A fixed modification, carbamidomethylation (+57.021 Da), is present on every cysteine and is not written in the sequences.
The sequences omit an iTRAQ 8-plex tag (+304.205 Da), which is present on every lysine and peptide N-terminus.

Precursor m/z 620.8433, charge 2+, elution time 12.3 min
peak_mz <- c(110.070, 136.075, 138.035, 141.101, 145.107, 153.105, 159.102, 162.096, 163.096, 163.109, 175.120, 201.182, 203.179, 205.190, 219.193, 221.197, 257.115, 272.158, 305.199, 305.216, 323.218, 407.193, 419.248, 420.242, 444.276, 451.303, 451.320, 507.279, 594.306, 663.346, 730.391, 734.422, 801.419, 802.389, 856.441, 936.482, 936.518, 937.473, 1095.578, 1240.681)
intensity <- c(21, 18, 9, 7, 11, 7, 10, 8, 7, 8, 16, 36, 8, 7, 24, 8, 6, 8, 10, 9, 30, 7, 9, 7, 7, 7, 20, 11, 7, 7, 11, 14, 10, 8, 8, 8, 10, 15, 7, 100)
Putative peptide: SDSVYLPR
Match probability: 90%
Elemental formula: C48[13C]7H89N14[15N]O17
Cleavages seen: 4 of 7
Neutral mass: 1239.672 Da
Stretches of unproven order: S1-D2, V4-Y5, L6-P7
Peaks accounted for: y1 at 175.120, y6 at 734.422, b2 at 507.279, b3 at 594.306, b5 at 856.441, immonium Y at 136.075, intact tag at 305.216

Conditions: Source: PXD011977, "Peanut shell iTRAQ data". The sample analysed here came from Arachis hypogaea. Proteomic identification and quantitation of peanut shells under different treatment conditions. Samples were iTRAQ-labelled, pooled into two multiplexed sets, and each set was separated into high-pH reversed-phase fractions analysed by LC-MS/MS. Sample details: run type: fraction series; material: shell; extract: high-pH reversed-phase peptide fraction; itraq channels: mixed treatment conditions. Protease: trypsin. These spectra were measured on TripleTOF 5600.